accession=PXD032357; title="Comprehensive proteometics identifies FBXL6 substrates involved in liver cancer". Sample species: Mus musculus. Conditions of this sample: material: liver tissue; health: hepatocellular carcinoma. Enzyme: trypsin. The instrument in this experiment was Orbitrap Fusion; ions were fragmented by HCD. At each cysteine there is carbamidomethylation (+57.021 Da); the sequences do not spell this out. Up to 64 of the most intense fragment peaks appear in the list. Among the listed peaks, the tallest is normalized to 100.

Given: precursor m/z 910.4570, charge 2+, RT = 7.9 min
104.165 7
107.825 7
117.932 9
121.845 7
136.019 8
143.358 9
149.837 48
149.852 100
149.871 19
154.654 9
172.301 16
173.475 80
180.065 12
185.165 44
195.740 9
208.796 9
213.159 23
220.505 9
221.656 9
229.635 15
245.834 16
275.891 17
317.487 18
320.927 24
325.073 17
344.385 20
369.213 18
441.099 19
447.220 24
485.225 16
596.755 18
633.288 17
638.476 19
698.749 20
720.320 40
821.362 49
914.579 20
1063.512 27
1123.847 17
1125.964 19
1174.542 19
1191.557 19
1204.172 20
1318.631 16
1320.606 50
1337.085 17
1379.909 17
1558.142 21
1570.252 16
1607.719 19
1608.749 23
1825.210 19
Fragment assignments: {"a2": 185.17, "b2": 213.16, "b4-H2O": 369.21, "y4": 447.22, "y6": 633.29, "y7": 720.32, "y8": 821.36, "y9": 1063.51, "y10-NH3": 1174.54, "y10": 1191.56, "y11": 1320.61}
Peptide call: VISSIEQK(gg)TSADGNEK [high, 99%]
Modified residues: a diglycine remnant of ubiquitin on K8; Chemical formula: C74H126N22O31; Calculated monoisotopic mass: 1818.8959 Da; Precursor error: +1.9 ppm; Cleavages seen: 8 of 15; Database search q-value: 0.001; Protein match: 14-3-3 protein gamma (Ywhag, P61982); Protein positions: 62-77; Taxon: Mus musculus